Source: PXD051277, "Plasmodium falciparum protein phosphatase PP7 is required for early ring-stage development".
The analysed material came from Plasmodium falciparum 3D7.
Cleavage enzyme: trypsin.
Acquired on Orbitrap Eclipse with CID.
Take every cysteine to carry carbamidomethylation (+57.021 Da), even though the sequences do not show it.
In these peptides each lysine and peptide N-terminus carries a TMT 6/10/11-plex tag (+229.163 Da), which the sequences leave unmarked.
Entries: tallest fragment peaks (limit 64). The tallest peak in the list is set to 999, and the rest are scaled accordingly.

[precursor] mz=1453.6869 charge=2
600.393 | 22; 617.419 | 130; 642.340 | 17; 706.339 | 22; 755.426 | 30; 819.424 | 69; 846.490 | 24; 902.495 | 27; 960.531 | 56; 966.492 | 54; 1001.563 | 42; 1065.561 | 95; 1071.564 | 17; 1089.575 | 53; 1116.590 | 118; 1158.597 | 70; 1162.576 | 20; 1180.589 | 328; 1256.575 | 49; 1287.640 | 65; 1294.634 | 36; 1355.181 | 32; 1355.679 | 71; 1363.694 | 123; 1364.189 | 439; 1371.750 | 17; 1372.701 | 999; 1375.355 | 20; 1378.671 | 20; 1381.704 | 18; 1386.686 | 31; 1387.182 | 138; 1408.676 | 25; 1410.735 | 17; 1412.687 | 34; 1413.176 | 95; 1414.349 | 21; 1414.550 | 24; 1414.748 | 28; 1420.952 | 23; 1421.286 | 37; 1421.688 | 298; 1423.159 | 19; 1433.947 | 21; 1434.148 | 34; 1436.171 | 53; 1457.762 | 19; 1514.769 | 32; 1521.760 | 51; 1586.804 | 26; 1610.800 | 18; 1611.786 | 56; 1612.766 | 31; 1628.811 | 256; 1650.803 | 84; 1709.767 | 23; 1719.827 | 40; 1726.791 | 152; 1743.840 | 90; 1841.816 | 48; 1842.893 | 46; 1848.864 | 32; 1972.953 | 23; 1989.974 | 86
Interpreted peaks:
600.39  y3-NH3
617.42  y3
642.34  b4-CH4SO
706.34  b4
755.43  b5-CH4SO
819.42  b5
846.49  y5
902.50  b6-CH4SO
960.53  y6
966.49  b6
1001.56  b7-CH4SO
1065.56  b7
1071.56  y7-H2O
1089.58  y7
1116.59  b8-CH4SO
1158.60  y8-H3PO4
1162.58  b8-H2O
1180.59  b8
1256.58  y8
1287.64  y9-H3PO4
1294.63  b9
1408.68  b10
1421.69  parent-CH4SO^2
1457.76  b11-CH4SO
1514.77  y11-H3PO4
1521.76  b11
1586.80  b12-CH4SO
1628.81  y12-H3PO4
1650.80  b12
1709.77  y12-NH3
1719.83  b13-H3PO4
1726.79  y12
1743.84  y13-H3PO4
1841.82  y13
1842.89  y14-H3PO4
1848.86  b14-H3PO4
1989.97  y15-H3PO4
Peptide: NM[+15.9949]QSIFVDNNLES[+79.9663]ENNDQLK - 99%
Modifications: oxidation on M2 and phosphorylation on S13
Formula: C113[13C]8H195N30[15N]2O46PS
Calculated mass: 2905.3571 Da
Explained intensity: 52%
Observed mass: 2905.359 Da